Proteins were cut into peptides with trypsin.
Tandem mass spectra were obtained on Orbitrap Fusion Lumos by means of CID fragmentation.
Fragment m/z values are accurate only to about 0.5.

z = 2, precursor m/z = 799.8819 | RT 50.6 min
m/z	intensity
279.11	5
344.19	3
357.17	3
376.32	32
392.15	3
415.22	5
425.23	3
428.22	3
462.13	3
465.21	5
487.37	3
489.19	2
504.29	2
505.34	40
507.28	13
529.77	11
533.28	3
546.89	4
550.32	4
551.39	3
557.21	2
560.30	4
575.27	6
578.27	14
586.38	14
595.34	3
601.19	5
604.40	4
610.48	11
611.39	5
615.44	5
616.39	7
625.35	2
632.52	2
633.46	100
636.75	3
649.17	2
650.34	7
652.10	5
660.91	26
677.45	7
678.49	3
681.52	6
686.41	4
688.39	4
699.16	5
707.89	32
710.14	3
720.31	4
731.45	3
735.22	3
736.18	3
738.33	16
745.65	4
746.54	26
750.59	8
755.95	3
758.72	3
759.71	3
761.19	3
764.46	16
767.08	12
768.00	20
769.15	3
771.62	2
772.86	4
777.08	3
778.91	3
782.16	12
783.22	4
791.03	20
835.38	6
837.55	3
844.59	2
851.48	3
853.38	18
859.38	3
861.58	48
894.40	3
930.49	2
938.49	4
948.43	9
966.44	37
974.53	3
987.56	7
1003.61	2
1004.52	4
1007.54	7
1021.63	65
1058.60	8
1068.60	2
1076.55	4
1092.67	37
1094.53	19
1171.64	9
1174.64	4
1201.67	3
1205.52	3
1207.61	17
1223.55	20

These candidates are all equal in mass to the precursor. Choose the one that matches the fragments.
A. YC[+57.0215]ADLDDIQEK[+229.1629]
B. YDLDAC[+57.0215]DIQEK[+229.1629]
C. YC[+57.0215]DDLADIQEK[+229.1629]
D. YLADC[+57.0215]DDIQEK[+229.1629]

Answer: B

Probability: 0.99
Explained peaks: y(1) = 376.32; y(2) = 505.34; y(3) = 633.46; y(4) = 746.54; y(5) = 861.58; y(6) = 1021.63; y(7) = 1092.67; y(8) = 1207.61; y(9)^2+ = 660.91; b(2) = 279.11; b(3) = 392.15; b(4) = 507.28; b(5) = 578.27; b(6) = 738.33; b(7) = 853.38; b(8) = 966.44; b(9) = 1094.53; b(10) = 1223.55; y(2)-H2O = 487.37; y(3)-H2O = 615.44; y(3)-NH3 = 616.39; y(6)-H2O = 1003.61; y(6)-NH3 = 1004.52; b(4)-H2O = 489.19; b(5)-H2O = 560.30; b(6)-H2O = 720.31; b(7)-H2O = 835.38; b(8)-H2O = 948.43; b(9)-H2O = 1076.55; b(10)-H2O = 1205.52; a(5) = 550.32; a(8) = 938.49; precursor-H2O^2+ = 791.03